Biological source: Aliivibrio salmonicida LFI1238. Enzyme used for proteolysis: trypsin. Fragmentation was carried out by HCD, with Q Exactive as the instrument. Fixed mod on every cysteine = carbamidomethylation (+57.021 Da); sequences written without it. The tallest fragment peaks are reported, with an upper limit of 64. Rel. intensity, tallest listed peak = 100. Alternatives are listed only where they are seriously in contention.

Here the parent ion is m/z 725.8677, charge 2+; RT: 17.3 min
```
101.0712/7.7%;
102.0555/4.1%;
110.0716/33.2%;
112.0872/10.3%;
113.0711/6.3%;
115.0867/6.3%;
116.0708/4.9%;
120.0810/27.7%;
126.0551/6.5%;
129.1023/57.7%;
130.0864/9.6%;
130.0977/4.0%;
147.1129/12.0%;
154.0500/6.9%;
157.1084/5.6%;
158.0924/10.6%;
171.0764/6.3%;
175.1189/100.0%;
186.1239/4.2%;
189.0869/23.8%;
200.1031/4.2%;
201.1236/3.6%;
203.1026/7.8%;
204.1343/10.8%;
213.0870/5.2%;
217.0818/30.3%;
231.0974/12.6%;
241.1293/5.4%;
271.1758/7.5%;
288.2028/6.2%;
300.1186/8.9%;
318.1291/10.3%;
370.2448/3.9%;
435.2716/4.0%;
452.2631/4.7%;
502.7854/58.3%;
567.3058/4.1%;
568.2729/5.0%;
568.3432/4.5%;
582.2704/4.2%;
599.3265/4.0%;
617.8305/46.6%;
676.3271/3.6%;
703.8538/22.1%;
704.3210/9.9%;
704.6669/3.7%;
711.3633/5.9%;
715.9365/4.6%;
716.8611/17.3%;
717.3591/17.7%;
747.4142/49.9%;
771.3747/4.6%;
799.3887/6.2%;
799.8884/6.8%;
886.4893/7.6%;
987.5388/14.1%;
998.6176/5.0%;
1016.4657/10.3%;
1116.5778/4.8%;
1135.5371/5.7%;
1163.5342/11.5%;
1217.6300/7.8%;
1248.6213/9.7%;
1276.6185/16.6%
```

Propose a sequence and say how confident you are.
1) SETETRPTNFIR, 99%

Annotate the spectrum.
| m/z | ion |
|---|---|
| 102.0555 | immonium E |
| 112.0872 | immonium R-NH3 |
| 120.0810 | immonium F |
| 157.1084 | y1-H2O |
| 158.0924 | y1-NH3 |
| 175.1189 | y1 |
| 189.0869 | a2 |
| 203.1026 | internal-ET-CO |
| 213.0870 | internal-ET-H2O |
| 217.0818 | b2 |
| 231.0974 | internal-ET |
| 271.1758 | y2-NH3 |
| 288.2028 | y2 |
| 300.1186 | b3-H2O |
| 318.1291 | b3 |
| 435.2716 | y3 |
| 452.2631 | y7^2 |
| 502.7854 | y8^2 |
| 567.3058 | y9^2 |
| 582.2704 | b10^2 |
| 617.8305 | y10^2 |
| 676.3271 | a6 |
| 704.3210 | b6 |
| 716.8611 | precursor-H2O^2 |
| 717.3591 | precursor-NH3^2 |
| 747.4142 | y6 |
| 886.4893 | y7-NH3 |
| 987.5388 | y8-NH3 |
| 1016.4657 | b9 |
| 1116.5778 | y9-NH3 |
| 1135.5371 | a10 |
| 1163.5342 | b10 |
| 1217.6300 | y10-NH3 |
| 1248.6213 | a11 |
| 1276.6185 | b11 |

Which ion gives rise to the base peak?
The peak at m/z 175.1189 comes from y1, that is, the last residue (R), charge 1+.

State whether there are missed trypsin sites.
No missed cleavages.

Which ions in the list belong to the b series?
b2, b3, b6, b9, b10 and b11.

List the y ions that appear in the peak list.
y1, y2, y3, y6, y7, y8, y9 and y10.